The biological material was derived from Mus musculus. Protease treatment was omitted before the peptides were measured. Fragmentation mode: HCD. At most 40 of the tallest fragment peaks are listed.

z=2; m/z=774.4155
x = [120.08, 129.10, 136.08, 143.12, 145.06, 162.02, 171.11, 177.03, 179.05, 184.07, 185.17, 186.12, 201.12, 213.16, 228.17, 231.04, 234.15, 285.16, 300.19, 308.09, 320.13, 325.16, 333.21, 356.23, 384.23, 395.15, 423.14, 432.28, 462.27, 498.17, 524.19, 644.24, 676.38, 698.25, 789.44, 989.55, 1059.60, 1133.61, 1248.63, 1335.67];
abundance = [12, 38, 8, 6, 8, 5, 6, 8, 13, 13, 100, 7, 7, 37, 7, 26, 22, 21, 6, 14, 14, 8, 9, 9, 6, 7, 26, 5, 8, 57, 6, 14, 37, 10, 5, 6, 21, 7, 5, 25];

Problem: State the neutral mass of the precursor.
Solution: Take the m/z, subtract 1.00728, multiply what remains by 2, and you get 1546.816 Da.

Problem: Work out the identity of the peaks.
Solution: 234.15 (y2 +KS); 333.21 (y3 +V); 432.28 (y4 +V); 789.44 (y7 +EDL); 989.55 (y9 +SL); 1133.61 (y11 +GS); 1248.63 (y12 +D); 1335.67 (y13 +S); 213.16 (b2 +VI); 300.19 (b3 +S); 185.17 (a2)

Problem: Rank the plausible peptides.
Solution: VISDGSSLEDLVVKS [confident]

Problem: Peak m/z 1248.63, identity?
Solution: m/z 1248.63: y12, the last 12 residues (DGSSLEDLVVKS), charge 1+.

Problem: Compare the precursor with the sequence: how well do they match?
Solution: The mass error is +4.8 ppm, as the calculated m/z is 774.4118.

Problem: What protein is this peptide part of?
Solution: Polyadenylate-binding protein-interacting protein 2 (Paip2, Q9D6V8), residues 95 to 109.